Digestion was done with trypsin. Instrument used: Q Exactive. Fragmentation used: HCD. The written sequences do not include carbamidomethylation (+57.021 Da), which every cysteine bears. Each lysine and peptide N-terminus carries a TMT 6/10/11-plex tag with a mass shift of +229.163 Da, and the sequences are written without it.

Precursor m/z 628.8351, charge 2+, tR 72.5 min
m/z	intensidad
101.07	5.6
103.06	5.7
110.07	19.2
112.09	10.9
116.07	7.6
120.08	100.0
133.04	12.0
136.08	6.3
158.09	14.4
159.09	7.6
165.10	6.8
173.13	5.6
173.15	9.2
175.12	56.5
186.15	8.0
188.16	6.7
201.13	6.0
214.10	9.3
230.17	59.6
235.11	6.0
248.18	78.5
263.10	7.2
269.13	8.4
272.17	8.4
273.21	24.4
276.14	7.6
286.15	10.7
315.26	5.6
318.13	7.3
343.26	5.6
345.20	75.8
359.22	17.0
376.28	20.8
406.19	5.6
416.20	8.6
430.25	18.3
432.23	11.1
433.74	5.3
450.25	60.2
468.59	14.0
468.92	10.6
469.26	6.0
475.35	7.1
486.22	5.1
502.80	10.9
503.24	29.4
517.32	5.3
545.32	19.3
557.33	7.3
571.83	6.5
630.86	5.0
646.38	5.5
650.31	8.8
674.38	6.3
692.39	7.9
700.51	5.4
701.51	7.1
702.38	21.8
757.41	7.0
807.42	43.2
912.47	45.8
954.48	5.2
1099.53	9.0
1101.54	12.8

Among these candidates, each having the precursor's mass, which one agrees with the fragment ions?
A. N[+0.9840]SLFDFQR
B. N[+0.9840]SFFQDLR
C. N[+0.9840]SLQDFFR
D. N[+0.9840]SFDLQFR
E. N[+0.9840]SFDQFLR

Pick A, N[+0.9840]SLFDFQR. The b and y ion matches total 9 for A, 4 for B, 6 for C, 6 for D and 4 for E.

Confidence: high
Peak labels: 175.12 y1, 450.25 y3, 912.47 y7, 345.20 b1, 432.23 b2, 545.32 b3, 692.39 b4, 807.42 b5, 954.48 b6, 158.09 y1-NH3, 286.15 y2-NH3, 674.38 b4-H2O, 517.32 a3, 173.13 internal SL-CO, 201.13 internal SL, 235.11 internal FD-CO, 263.10 internal FD, 276.14 internal FQ, 101.07 imm Q, 112.09 imm R-NH3, 120.08 imm F, 230.17 cleaved tag